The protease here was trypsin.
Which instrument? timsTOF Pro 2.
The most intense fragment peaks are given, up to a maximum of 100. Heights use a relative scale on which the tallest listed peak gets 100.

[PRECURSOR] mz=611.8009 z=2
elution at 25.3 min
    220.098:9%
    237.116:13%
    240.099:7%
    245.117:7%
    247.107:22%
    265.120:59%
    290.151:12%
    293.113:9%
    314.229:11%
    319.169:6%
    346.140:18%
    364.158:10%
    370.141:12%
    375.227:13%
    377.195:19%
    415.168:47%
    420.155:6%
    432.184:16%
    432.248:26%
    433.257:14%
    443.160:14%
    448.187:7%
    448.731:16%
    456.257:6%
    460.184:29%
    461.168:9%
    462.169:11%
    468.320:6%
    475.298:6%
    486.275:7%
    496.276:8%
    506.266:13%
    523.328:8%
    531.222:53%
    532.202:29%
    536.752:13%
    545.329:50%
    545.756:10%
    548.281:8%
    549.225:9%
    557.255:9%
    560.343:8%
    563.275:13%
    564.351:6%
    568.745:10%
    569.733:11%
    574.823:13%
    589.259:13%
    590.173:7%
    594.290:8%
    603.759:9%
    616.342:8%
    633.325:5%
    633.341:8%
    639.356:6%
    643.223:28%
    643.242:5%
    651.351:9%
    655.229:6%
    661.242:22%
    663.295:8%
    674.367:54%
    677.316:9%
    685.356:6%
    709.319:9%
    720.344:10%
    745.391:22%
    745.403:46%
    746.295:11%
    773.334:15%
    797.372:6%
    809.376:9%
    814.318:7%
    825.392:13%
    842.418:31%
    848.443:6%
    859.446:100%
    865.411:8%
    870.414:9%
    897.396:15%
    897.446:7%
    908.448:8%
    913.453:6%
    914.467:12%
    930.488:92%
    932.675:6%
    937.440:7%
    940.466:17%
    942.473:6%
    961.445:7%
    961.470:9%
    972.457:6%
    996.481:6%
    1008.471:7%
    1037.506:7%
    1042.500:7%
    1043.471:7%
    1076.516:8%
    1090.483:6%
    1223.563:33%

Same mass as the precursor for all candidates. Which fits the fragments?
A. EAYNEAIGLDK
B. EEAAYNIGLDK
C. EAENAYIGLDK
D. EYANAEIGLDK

EYANAEIGLDK, listed as D. Ion matches (b and y): 6 for A, 4 for B, 4 for C and 10 for D.

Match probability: 0.99
Explained peaks:
ion	m/z
y2-NH3+	245.117
a2+	265.120
b2+	293.113
b3-H2O+	346.140
y3+	375.227
y4+	432.248
b4-H2O+	460.184
b4-NH3+	461.168
b5-H2O+	531.222
b5-NH3+	532.202
y5+	545.329
b5+	549.225
b6-NH3+	661.242
y6+	674.367
y7+	745.403
b7-H2O+	773.334
y8-NH3+	842.418
y8+	859.446
y9-NH3+	913.453
y9+	930.488
b9+	961.470
y10-NH3+	1076.516